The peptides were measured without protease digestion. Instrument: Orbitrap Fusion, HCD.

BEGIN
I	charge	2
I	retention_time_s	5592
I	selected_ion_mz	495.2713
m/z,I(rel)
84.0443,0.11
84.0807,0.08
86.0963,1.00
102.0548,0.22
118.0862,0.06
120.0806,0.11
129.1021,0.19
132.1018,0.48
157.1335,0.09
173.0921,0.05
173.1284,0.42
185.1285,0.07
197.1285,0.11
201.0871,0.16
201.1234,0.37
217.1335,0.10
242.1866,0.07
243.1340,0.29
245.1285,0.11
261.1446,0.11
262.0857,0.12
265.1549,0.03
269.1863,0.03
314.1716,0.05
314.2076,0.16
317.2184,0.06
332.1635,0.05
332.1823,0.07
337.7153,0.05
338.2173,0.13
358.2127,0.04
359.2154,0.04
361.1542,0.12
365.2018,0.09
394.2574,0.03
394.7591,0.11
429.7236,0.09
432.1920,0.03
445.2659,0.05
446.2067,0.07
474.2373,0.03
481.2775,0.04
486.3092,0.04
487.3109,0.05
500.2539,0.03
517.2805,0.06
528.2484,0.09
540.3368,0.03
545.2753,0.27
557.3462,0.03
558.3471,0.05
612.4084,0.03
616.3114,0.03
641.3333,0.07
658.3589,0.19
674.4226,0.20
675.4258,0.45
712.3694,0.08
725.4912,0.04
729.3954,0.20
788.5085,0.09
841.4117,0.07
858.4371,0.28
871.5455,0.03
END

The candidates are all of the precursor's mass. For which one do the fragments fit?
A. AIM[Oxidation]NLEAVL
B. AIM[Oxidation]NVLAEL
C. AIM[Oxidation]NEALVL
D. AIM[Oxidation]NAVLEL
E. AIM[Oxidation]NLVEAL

(B)

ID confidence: high, 99%
Ion assignments: 84.0443 [imm. E-H2O], 86.0963 [imm. L/I], 102.0548 [imm. E], 132.1018 [y1+], 157.1335 [a2+], 173.0921 [AE-CO internal], 185.1285 [b2+], 201.0871 [AE internal], 243.1340 [y2-H2O+], 261.1446 [y2+], 262.0857 [M[Oxidation]N internal], 314.1716 [y3-H2O+], 332.1635 [b3+], 332.1823 [y3+], 361.1542 [M[Oxidation]NV internal], 445.2659 [y4+], 446.2067 [b4+], 474.2373 [IM[Oxidation]NV internal], 481.2775 [b5-CH4SO+], 517.2805 [a5+], 528.2484 [b5-NH3+], 545.2753 [b5+], 641.3333 [b6-NH3+], 658.3589 [b6+], 712.3694 [b7-NH3+], 729.3954 [b7+], 841.4117 [b8-NH3+], 858.4371 [b8+]